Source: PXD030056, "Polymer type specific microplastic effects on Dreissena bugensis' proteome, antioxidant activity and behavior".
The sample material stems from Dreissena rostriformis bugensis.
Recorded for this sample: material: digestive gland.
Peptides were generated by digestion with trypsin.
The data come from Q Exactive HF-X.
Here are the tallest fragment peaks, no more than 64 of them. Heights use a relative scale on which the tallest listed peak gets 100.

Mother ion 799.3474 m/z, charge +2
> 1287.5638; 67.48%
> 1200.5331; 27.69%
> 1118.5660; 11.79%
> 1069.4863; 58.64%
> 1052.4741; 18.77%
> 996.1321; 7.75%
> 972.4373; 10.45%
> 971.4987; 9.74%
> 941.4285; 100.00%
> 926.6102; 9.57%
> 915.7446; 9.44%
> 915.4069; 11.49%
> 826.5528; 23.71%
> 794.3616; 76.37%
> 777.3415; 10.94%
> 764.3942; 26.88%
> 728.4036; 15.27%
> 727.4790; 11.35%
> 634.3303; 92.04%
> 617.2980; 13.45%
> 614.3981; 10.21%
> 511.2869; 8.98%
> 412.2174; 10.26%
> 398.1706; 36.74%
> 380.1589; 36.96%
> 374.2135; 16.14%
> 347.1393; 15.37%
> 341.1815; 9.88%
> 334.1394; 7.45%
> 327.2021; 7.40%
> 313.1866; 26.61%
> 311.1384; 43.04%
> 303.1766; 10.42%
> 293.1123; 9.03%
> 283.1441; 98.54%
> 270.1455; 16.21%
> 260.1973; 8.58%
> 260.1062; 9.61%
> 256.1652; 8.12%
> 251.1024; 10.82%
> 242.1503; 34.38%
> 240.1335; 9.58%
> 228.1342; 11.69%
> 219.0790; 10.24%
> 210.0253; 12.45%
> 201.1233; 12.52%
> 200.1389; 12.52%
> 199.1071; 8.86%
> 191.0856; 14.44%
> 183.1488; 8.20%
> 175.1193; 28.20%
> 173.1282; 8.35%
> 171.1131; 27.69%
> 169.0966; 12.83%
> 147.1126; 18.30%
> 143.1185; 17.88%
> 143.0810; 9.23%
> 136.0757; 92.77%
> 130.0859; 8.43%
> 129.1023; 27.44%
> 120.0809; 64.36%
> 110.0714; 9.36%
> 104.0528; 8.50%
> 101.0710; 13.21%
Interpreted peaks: {"y1 +R": 175.1193, "y2 +Q": 303.1766, "y3 +A": 374.2135, "y5 +PY": 634.3303, "y6 +C[Carbamidomethyl]": 794.3616, "y7 +F": 941.4285, "y8 +Q": 1069.4863, "y9 +M": 1200.5331, "y10 +S": 1287.5638, "b2 +FY": 311.1384, "b3 +S": 398.1706, "y5-NH3": 617.2980, "y6-NH3": 777.3415, "b3-H2O": 380.1589, "a2": 283.1441, "SM-CO internal": 191.0856, "SM internal": 219.0790, "YS internal": 251.1024, "MQ internal": 260.1062, "SMQ internal": 347.1393, "imm Q": 101.0710, "imm M": 104.0528, "imm F": 120.0809, "imm Y": 136.0757}
Hits:
* FYSMQFC[Carbamidomethyl]PYAQR - near certain, 99%
Molecular formula: C73H100N18O19S2
Calculated mass: 1596.6854 Da
Precursor mass error: -3.2 ppm
Explained intensity: 64%
Bonds covered: 9 of 11
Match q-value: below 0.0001
Source protein: Glutathione S-transferase omega (DPMN_173257, A0A9D4E335)
Order not fixed by the main ion series: F1-Y2, P8-Y9